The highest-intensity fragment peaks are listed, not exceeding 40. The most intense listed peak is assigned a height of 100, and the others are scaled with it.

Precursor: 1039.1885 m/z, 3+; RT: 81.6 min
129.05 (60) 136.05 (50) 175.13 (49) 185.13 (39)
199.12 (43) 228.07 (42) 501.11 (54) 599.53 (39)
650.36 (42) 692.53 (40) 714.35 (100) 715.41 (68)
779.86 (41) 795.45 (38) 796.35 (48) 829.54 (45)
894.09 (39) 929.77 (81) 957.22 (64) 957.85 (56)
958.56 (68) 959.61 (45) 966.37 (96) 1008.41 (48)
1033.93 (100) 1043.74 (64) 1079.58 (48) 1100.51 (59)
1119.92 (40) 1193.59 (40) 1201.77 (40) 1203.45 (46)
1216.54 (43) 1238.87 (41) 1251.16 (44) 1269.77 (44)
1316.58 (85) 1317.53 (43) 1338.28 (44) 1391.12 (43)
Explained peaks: y6 (714.35), y12 (1316.58), y9 (1043.74), y10 (1100.51), y1 (175.13), b17 2+ (1008.41), y7 (829.54), y12 iso1 (1317.53), b21 2+ (1201.77)
Assignment: VEQRTDLDKLVIEMETN(+0.98)GTIDPEEAIR - 80%; none of these - 20%
Precursor neutral mass: 3114.544 Da

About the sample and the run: The peptides come from proteins digested with trypsin. Run on Orbitrap Fusion, fragmented with HCD. MS2 resolution: low (0.5 m/z tolerance).